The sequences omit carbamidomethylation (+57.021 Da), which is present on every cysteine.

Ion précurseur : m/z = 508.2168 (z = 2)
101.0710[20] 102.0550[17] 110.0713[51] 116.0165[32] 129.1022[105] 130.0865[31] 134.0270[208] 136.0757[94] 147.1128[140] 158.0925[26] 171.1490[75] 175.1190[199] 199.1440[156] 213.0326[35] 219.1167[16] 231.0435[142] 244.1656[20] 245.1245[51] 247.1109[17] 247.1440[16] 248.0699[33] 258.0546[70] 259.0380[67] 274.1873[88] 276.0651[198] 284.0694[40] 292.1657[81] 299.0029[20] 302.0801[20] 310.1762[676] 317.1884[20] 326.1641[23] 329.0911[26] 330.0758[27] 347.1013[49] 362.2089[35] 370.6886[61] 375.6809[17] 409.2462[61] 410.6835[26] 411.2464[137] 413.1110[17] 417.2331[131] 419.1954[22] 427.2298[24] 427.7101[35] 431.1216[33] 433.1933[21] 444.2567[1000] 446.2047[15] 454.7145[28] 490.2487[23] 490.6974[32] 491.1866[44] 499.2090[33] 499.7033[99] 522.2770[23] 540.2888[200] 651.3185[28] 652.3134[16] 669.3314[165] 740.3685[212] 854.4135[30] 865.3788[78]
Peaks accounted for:
imm E 102.06
imm H 110.07
y1-NH3 158.09
y1 175.12
a2 248.07
b2-H2O 258.05
b2-NH3 259.04
y2 274.19
b2 276.07
y5-H2O^2+ 326.16
b3-H2O 329.09
b3-NH3 330.08
b3 347.10
y6^2+ 370.69
y3 411.25
y7-H2O^2+ 419.20
precursor-H2O^2+ 499.21
precursor-NH3^2+ 499.70
y4-H2O 522.28
y4 540.29
y5-H2O 651.32
y5 669.33
y6 740.37
Sequence: CN(deam)AEEHVR 99%
Modified residues: deamidation on N2 | Chemical formula: C39H62N14O16S | Calculated monoisotopic mass: 1014.4189 Da | Mass error: +0.2 ppm | Organism: Homo sapiens | Measured neutral mass: 1014.419 Da

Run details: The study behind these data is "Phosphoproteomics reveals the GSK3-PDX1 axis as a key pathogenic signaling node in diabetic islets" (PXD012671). Organisms in this study: Homo sapiens and Mus musculus. Proteolysis: trypsin. Mass spectrometer Q Exactive, fragmentation HCD.